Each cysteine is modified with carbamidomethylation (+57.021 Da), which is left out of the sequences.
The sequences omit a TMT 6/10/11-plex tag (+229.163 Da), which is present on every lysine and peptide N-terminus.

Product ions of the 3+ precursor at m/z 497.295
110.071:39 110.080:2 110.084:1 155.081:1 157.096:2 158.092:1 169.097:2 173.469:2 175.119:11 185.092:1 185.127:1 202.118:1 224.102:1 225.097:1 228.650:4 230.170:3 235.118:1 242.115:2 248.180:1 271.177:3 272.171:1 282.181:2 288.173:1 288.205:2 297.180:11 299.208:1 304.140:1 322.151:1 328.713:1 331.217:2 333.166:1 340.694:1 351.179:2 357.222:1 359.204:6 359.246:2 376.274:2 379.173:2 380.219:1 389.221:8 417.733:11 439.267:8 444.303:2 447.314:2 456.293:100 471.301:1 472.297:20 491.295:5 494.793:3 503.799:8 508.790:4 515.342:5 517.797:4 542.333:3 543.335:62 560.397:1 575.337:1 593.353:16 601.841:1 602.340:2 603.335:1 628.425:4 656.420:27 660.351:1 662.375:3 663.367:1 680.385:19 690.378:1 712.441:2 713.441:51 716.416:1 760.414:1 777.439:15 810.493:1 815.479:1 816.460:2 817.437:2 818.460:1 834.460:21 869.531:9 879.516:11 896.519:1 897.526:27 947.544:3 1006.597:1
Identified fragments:
y1 +R	175.119
y2 +I	288.205
y4 +PA	456.293
y4(2+)	228.650
y5 +H	593.353
y5(2+)	297.180
y6 +S	680.385
y6(2+)	340.694
y7 +P	777.439
y7(2+)	389.221
y8 +G	834.460
y8(2+)	417.733
y9 +L	947.544
b2 +EL	472.297
b3 +A	543.335
b4 +L	656.420
b5 +G	713.441
b6 +P	810.493
b7 +S	897.526
b8(2+) +H	517.797
b10(2+) +PA	601.841
y1-NH3	158.092
y2-NH3	271.177
y4-NH3	439.267
y6-H2O	662.375
y7-NH3	760.414
y7-H2O(2+)	380.219
y8-NH3	817.437
b7-H2O	879.516
b8-H2O(2+)	508.790
a1	331.217
a2	444.303
a3	515.342
a4	628.425
a7	869.531
parent-H2O(3+)	491.295
GP internal	155.081
PS-CO internal	157.096
PA internal	169.097
PS internal	185.092
LA internal	185.127
GPS-H2O internal	224.102
SH internal	225.097
HP internal	235.118
GPS internal	242.115
PAI internal	282.181
PSH-H2O internal	304.140
PSH internal	322.151
GPSH internal	379.173
immonium H	110.071
intact tag	230.170
Putative peptide: ELALGPSHPAIR
How sure: confident
PTMs: only the fixed ones | Intensity explained: 90% | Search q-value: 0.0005 | Source protein: Aspartate aminotransferase (CHLRE_09g387726v5, A8J129) | Position in protein: 105-116 | Observed mass: 1488.863 Da | Residues whose order the peaks leave open: E1-L2, P9-A10

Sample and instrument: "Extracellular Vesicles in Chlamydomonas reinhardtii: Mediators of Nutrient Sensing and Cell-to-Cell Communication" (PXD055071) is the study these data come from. The sample derives from Chlamydomonas reinhardtii. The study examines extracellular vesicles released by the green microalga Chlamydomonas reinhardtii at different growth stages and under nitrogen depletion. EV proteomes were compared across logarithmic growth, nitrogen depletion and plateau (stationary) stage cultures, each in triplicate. Recorded for this sample: material: extracellular vesicles from culture medium. Digestion: trypsin. Acquired on Orbitrap Fusion with HCD.